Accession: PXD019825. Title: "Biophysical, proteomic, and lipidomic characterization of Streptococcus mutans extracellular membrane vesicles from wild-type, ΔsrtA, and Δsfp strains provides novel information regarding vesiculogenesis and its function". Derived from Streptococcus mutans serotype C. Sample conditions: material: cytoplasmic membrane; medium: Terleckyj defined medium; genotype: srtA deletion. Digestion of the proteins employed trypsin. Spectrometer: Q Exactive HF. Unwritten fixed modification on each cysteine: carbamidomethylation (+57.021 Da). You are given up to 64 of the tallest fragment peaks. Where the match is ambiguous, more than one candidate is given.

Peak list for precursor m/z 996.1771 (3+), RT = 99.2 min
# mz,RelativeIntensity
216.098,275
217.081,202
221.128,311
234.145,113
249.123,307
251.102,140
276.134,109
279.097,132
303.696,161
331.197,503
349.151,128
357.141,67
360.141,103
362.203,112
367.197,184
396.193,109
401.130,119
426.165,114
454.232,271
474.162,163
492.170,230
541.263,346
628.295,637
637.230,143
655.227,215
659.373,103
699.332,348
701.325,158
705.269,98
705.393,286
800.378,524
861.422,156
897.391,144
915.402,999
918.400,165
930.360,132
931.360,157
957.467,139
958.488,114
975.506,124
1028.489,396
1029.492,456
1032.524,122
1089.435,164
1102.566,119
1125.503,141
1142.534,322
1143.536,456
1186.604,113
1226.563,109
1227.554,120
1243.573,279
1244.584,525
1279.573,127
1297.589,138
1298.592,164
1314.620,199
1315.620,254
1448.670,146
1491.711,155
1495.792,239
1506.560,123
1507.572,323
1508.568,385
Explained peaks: 362.20 (y3), 705.39 (y6), 957.47 (y8), 1495.79 (y13), 1186.60 (y22 2+), 1279.57 (b13), 1491.71 (b15)
Best hit: GVTEEVATVADGQVLPITQVHDPVFSQK plus a sodium ion in place of a proton (+21.982 Da), site not determined - 30%; or another sequence or form - 70%
Precursor neutral mass: 2985.509 Da